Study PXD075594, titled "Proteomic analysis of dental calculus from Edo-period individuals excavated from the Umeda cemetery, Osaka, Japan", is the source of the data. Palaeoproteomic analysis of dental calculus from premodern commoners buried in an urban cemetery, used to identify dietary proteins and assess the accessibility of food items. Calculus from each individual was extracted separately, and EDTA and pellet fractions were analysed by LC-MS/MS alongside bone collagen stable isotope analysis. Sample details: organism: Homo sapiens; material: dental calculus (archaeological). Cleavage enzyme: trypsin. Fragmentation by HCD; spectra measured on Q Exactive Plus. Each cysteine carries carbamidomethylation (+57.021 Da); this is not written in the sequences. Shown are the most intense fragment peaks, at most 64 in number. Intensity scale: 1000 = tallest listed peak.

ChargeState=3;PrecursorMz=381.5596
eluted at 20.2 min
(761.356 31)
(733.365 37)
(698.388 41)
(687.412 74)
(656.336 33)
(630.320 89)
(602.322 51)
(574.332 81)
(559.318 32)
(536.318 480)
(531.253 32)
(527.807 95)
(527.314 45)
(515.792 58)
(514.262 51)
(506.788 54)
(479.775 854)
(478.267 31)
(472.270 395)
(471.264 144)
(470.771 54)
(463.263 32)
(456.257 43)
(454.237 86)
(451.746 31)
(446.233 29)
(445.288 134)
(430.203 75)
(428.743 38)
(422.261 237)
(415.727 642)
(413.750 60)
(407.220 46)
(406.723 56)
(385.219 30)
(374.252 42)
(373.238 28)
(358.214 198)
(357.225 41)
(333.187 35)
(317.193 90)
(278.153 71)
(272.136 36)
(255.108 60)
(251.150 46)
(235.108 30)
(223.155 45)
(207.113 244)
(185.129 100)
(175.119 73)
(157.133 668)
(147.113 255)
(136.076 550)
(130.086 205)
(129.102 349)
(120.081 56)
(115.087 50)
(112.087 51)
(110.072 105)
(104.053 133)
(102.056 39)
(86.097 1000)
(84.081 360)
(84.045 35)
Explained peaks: {"84.045": "immonium E-H2O", "84.081": "immonium K-NH3", "86.097": "immonium L/I", "102.056": "immonium E", "112.087": "immonium R-NH3", "129.102": "y1-H2O", "130.086": "y1-NH3", "147.113": "y1", "157.133": "a2", "185.129": "b2", "272.136": "DR internal", "357.225": "y3-NH3", "374.252": "y3", "385.219": "b7++", "413.750": "y7-NH3++", "422.261": "y7++", "445.288": "y4", "456.257": "b4", "470.771": "y8-H2O++", "471.264": "y8-NH3++", "479.775": "y8++", "514.262": "DRIE internal", "527.314": "y9-H2O++", "527.807": "y9-NH3++", "536.318": "y9++", "574.332": "y5", "687.412": "y6", "698.388": "b6"}
Peptide: ALDRIEAARK
Confidence: 99%
PTMs: none
Chemical formula: C48H87N17O15
Precursor error: +0.2 ppm
Explained intensity: 60%
Neutral mass: 1141.657 Da